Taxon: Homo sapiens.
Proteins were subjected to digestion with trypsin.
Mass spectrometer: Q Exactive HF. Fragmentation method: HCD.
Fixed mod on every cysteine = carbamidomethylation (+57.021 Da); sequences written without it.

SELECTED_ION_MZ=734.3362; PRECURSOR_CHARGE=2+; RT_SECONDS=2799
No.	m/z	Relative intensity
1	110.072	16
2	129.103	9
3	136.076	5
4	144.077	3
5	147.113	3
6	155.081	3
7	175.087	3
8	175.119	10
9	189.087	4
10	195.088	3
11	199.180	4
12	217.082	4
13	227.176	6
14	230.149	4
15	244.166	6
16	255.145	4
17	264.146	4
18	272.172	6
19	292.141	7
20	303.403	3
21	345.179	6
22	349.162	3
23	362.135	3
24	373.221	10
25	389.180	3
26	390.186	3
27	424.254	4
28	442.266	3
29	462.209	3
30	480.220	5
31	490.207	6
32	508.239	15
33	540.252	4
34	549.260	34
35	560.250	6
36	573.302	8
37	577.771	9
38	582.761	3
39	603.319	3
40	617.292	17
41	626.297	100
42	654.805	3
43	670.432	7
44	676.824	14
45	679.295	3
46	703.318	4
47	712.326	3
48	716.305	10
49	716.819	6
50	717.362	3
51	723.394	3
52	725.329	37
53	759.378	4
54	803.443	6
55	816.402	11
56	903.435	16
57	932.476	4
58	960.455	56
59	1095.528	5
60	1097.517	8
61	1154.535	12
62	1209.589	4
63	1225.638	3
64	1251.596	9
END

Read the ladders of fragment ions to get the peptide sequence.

The precursor's neutral mass is 1466.658 Da, given m/z 734.3362 and charge 2+.

Take water plus a proton (19.018) as the start and read the y series from the C-terminus:
y1 175.119: +156.101 = R
y2 272.172: +97.053 = P
y3 373.221: +101.049 = T
y5 573.302: +200.081 = a gap that could be A + E
y6 759.378: +186.076 = W
y7 816.402: +57.024 = G
y8 903.435: +87.033 = S
y9 960.455: +57.020 = G
y10 1097.517: +137.062 = H
y11 1154.535: +57.018 = G
y12 1251.596: +97.061 = P
What remains between the final y ion and the whole peptide (MH+)? 216.07 = a gap that could be D + T, or E + S

Sequence with mass gaps: {216.07}PGHGSGW{200.081}TPR.

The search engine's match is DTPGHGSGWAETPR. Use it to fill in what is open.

216.07: DT, 216.075 by calculation
200.081: AE, 200.080 by calculation
Peptide mass: 1466.654 Da (calculated).

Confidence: almost certain
Peaks accounted for:
175.12	y1
272.17	y2
373.22	y3
573.30	y5
759.38	y6
816.40	y7
903.44	y8
960.46	y9
1097.52	y10
549.26	y10^2+
1154.54	y11
577.77	y11^2+
1251.60	y12
626.30	y12^2+
676.82	y13^2+
217.08	b2
255.15	y2-NH3
540.25	y10-H2O^2+
617.29	y12-H2O^2+
490.21	b5-H2O
189.09	a2
725.33	precursor-H2O^2+
155.08	int PG
195.09	int GH
292.14	int PGH
349.16	int PGHG
110.07	Imm-H